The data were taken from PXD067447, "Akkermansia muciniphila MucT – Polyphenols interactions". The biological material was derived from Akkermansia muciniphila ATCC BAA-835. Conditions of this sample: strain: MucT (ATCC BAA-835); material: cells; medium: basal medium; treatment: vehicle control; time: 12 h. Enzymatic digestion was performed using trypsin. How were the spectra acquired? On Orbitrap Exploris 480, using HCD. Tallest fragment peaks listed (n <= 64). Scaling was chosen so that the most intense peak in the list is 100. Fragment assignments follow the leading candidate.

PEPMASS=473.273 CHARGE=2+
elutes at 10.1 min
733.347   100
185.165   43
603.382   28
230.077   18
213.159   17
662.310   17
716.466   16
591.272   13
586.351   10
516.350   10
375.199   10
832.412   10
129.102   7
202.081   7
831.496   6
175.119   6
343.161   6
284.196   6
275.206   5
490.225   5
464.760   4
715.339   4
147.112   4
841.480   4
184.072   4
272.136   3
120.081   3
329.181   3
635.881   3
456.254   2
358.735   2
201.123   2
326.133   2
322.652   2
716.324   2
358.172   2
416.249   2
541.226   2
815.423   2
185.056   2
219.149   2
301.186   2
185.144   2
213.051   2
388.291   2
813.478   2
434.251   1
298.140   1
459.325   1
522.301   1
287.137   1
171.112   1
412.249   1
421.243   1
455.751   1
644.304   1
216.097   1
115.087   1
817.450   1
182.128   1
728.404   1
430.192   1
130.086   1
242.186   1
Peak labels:
147.112,y1 +K
275.206,y2 +K
388.291,y3 +I
459.325,y4 +A
516.350,y5 +G
603.382,y6 +S
716.466,y7 +L
358.735,y7 2+
831.496,y8 +D
416.249,y8 2+
230.077,b2 +ND
343.161,b3 +L
430.192,b4 +S
129.102,y1-H2O
130.086,y1-NH3
586.351,y6-NH3
813.478,y8-H2O
213.051,b2-NH3
326.133,b3-NH3
541.226,b6-NH3
202.081,a2
464.760,parent-NH3 2+
216.097,SGA internal
329.181,LSGA internal
Proposed sequence: NDLSGAIKK
ID confidence: 99%
Competing matches: none in contention
Mods: none; Calculated mass: 944.5291 Da; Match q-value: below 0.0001; Protein match: Tetratricopeptide TPR_2 repeat protein (Amuc_0610, B2UPH0); Observed mass: 944.531 Da; Stretches of unproven order: none
Probable co-eluting peptide: LVAATDAER (2+), giving y1 175.119, b2 213.159, b3 284.196, y3 375.199, y4 490.225, y5 591.272, y6 662.310, y7 733.347, y8 832.412